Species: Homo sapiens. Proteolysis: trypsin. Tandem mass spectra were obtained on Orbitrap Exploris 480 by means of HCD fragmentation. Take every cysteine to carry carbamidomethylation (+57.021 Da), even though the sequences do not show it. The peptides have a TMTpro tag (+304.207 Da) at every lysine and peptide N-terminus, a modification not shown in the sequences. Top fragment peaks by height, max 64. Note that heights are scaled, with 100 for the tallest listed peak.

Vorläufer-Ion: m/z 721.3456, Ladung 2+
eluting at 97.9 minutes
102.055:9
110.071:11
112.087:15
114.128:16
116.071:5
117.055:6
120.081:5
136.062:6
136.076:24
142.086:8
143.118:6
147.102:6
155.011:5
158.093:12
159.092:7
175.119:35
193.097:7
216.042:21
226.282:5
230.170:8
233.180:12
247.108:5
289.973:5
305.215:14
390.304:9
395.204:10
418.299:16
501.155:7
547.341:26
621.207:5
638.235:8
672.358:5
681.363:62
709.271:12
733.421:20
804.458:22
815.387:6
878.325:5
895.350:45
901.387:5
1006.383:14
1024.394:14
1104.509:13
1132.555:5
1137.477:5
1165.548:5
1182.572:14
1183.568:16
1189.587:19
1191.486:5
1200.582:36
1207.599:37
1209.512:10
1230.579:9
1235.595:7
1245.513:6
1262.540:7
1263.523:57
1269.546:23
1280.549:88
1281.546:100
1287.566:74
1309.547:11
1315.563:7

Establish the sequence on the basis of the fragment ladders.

At charge 2+, a precursor m/z of 721.3456 gives a neutral mass of 1440.677 Da.

The y ladder begins at 19.018 (water plus a proton) and is read from the C-terminus:
y1 175.119: +156.101 = R
y3 395.204: +220.085 = a gap, perhaps G + Y
y4 638.235: +243.031 = Y(+79.97)
y5 709.271: +71.036 = A
y6 895.350: +186.079 = W
y7 1024.394: +129.044 = E
From the final y ion to the full peptide (MH+): 417.29 = L/I with the terminal +304.21

b series, reading in from the N-terminus, initial value a proton (1.007):
b1 418.299: +417.292 = L/I with the terminal +304.21
b2 547.341: +129.042 = E
b3 733.421: +186.080 = W
b4 804.458: +71.037 = A
b? 1104.509: +300.051 = residues left unassigned
Going from the last b ion to the whole peptide (MH+ minus water): 319.16 = a gap, perhaps R + Y

Given the precursor mass, the b ion at 1104.509 and the y ion at 395.204 break bonds that are 57.02 apart: G
Given the precursor mass, the b ion at 1104.509 and the y ion at 175.119 break bonds that are 163.06 apart: Y

It matches LEWAY(+79.97)GYR, which is 1440.676 Da by calculation. These steps cannot tell L from I.

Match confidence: almost certain
Fragment matches:
* 895.350 = y6
* 175.119 = y1
* 547.341 = b2
* 136.076 = immonium Y
* 804.458 = b4
* 216.042 = immonium Y(ph)
* 733.421 = b3
* 418.299 = b1
* 112.087 = immonium R-NH3
* 1006.383 = y7-H2O
* 305.215 = cleaved tag
* 1024.394 = y7
* 1104.509 = b6
* 709.271 = y5
* 158.093 = y1-NH3
* 395.204 = y3
* 390.304 = a1
* 102.055 = immonium E
* 638.235 = y4
* 501.155 = internal-WAY(+79.97)
* 159.092 = immonium W
* 672.358 = parent-H3PO4^2
* 878.325 = y6-NH3
* 621.207 = y4-NH3